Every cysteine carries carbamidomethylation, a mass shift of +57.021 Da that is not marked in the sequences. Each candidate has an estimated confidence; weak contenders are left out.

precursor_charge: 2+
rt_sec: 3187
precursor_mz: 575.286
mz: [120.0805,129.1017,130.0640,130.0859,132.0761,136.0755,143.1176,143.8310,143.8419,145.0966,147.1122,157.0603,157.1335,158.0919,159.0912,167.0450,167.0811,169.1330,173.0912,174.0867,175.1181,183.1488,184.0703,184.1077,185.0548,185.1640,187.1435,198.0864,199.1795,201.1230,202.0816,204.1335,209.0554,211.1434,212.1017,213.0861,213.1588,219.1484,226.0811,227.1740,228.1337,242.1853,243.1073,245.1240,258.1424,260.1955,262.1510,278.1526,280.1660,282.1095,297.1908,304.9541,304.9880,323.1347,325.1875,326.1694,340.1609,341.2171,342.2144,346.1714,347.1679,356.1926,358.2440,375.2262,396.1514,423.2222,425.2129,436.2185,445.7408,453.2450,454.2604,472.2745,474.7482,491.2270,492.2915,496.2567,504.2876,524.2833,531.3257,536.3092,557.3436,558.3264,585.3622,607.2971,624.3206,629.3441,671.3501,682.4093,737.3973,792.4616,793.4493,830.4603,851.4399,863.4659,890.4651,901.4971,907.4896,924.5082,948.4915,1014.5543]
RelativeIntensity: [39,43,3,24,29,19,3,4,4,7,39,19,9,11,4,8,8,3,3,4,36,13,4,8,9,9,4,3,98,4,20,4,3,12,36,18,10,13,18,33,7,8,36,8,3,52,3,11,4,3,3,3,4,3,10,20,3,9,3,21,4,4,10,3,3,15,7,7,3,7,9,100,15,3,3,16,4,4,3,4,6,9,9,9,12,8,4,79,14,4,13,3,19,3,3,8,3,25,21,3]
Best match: SNPNIQAFMK 0.99
Share of listed intensity explained: 22%; Backbone bonds with an ion: 7 of 9; Protein match: Beta-hexosaminidase subunit alpha (Hexa, P29416); Organism: Mus musculus; Observed mass: 1148.557 Da; Residues the ladder does not order: S1-N2, A7-F8
Peaks accounted for: imm F = 120.08 | y1-H2O = 129.10 | y1-NH3 = 130.09 | y1 = 147.11 | a2 = 174.09 | b2-H2O = 184.07 | b2-NH3 = 185.05 | b2 = 202.08 | y2 = 278.15 | b3-NH3 = 282.11 | b4-NH3 = 396.15 | y8++ = 474.75 | y4 = 496.26 | y5 = 624.32 | y6 = 737.40 | y7 = 851.44 | y8 = 948.49
Probable co-eluting peptide: LINQPLPDLK, charge 2, m/z 575.84; its peaks: b2 = 227.17 | y2 = 260.20 | b3 = 341.22 | y4 = 472.27 | y5 = 585.36 | y6 = 682.41 | y8 = 924.51

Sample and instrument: This one is from Mus musculus. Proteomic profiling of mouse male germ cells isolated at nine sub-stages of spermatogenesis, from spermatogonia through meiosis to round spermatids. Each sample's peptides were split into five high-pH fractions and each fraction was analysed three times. Recorded for this sample: material: male germ cells; fraction: fraction 4. Digestion of the proteins employed trypsin. MS/MS on Q Exactive HF, fragmentation by HCD.